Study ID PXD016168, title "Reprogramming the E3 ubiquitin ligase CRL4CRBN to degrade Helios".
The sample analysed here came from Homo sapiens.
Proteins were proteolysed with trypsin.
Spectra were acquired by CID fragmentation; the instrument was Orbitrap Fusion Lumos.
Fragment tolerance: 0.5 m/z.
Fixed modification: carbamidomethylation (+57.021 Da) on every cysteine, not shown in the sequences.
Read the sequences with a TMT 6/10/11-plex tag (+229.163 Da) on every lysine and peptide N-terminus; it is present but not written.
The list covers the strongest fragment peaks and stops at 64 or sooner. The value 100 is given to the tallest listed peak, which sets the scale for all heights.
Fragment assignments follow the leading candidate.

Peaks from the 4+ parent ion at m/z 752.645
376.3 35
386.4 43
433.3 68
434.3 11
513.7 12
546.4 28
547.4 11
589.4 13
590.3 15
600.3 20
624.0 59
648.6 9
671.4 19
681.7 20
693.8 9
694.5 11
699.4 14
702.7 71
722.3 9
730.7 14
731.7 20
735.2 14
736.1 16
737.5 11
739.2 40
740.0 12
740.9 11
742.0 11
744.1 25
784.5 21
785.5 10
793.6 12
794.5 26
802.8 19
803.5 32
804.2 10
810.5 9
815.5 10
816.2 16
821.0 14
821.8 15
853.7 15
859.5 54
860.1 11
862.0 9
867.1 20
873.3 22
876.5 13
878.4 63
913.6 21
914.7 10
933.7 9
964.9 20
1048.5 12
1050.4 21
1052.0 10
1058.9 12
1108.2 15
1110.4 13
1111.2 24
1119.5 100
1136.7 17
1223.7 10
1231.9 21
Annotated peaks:
| m/z | ion |
|---|---|
| 376.3 | y1 +K |
| 433.3 | y2 +G |
| 546.4 | y3 +L |
| 386.4 | y5^2 +PQ |
| 624.0 | y10^2 |
| 681.7 | y11^2 +D |
| 739.2 | y12^2 +D |
| 876.5 | y14^2 +FQ |
| 933.7 | y15^2 +N |
| 671.4 | b4 |
| 784.5 | b5 +L |
| 913.6 | b6 +E |
| 1119.5 | b18^2 |
| 1231.9 | b20^2 +PQ |
| 434.3 | y2 iso1 |
| 547.4 | y3 iso1 |
| 785.5 | b5 iso1 |
| 914.7 | b6 iso1 |
Putative IDs: {"QLEALENDNFQDDPHAGLPQLGK": 0.99}
Modifications: only the fixed ones
Chemical formula: C126[13C]8H209N33[15N]2O43
Theoretical neutral mass: 3006.5453 Da
Share of listed intensity explained: 39%
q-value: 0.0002
Protein: Zinc finger HIT domain-containing protein 1 (ZNHIT1, O43257)
Taxon: Homo sapiens
Neutral mass: 3006.551 Da